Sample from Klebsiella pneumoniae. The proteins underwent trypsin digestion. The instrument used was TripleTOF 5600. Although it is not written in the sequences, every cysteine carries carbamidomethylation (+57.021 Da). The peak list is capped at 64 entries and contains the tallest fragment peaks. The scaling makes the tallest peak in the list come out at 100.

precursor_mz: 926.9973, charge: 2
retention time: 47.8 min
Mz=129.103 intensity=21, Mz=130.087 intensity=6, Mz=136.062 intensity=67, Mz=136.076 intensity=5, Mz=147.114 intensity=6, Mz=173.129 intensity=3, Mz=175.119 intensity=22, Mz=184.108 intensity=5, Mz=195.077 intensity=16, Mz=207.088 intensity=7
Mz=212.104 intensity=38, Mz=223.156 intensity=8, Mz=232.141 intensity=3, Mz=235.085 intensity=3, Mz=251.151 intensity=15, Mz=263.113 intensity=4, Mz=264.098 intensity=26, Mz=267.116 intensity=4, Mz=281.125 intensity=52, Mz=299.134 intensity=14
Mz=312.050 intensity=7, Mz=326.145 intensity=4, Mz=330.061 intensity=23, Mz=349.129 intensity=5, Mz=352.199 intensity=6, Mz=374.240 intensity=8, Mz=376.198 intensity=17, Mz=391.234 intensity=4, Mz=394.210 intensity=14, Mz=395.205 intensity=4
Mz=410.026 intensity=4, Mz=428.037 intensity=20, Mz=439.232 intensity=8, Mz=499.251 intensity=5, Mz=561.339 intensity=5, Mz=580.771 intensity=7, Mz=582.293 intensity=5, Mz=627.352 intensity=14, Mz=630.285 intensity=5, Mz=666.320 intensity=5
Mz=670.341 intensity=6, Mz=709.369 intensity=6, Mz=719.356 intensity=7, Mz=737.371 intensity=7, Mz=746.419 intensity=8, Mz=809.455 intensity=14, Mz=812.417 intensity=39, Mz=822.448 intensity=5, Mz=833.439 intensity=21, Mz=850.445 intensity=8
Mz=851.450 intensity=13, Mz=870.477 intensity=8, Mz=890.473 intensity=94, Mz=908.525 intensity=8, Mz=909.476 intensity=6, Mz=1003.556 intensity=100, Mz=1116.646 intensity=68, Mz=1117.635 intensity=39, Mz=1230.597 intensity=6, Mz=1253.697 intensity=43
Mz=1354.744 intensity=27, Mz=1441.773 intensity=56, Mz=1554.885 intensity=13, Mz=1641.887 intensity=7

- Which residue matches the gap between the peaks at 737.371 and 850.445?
  A difference of 113.074 is observed; it matches leucine or isoleucine (L/I), residue mass 113.084.

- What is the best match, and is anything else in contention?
  NPSISTHLLGSNASSVIR
Posterior probability: 99%

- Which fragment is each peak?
  1003.556 (y10); 890.473 (y9); 1116.646 (y11); 1441.773 (y14); 281.125 (b3-H2O); 1253.697 (y12); 212.104 (b2); 1354.744 (y13); 175.119 (y1); 833.439 (y8); 195.077 (b2-NH3); 251.151 (int HL); 299.134 (b3); 394.210 (b4-H2O); 627.352 (y12++); 1554.885 (y15); 746.419 (y7); 439.232 (int ISTH); 223.156 (int HL-CO); 850.445 (b8); 1641.887 (y16); 719.356 (b7-H2O); 737.371 (b7); 709.369 (a7); 352.199 (int THL); 582.293 (b6-H2O); 561.339 (y5); 822.448 (a8); 184.108 (a2); 499.251 (b5); 326.145 (int STH)

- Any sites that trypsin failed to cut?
  No, none.